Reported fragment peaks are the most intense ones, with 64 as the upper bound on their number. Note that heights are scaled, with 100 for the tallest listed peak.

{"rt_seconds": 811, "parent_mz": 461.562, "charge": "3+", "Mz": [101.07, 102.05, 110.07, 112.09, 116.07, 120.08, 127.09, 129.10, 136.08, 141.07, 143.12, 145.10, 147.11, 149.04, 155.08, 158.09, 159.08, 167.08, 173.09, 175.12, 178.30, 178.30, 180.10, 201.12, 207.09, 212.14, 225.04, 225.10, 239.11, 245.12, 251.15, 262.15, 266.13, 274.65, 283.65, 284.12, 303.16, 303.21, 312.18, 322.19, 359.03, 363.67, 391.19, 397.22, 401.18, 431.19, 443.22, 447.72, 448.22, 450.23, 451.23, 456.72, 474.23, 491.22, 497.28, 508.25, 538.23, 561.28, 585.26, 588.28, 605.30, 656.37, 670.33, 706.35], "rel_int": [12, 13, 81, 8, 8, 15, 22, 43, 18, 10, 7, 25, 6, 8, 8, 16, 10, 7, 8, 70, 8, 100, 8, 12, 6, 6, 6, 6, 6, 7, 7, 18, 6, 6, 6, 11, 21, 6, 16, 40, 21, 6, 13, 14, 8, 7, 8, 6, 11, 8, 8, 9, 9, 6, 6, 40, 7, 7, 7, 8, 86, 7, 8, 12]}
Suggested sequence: TAKM(ox)TQTPGEFR (prob. 99%)
Modified residues: oxidation on M4 | Chemical formula: C58H95N17O20S | Calculated monoisotopic mass: 1381.6660 Da | Explained intensity: 42% | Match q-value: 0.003 | Source protein: Tyrosinase copper-binding domain-containing protein (O3P69_004987, A0AAW0UCQ1) | Species: Scylla paramamosain | Precursor neutral mass: 1381.664 Da | Residues the ladder does not order: T1-A2, K3-M4, T5-Q6
Peaks accounted for:
* 175.12 = y1
* 322.19 = y2
* 451.23 = y3
* 508.25 = y4
* 605.30 = y5
* 303.16 = y5^2
* 706.35 = y6
* 173.09 = b2
* 448.22 = b4
* 158.09 = y1-17
* 491.22 = y4-17
* 588.28 = y5-17
* 155.08 = b2-18
* 431.19 = b4-17
* 266.13 = b5-18^2
* 145.10 = a2
* 284.12 = internal PGE
* 101.07 = imm. Q
* 102.05 = imm. E
* 112.09 = imm. R-17
* 120.08 = imm. F

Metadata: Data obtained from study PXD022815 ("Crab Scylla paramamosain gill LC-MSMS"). Sample: Scylla paramamosain. For digestion, trypsin was used. How were the spectra acquired? On Orbitrap Fusion Lumos, using HCD.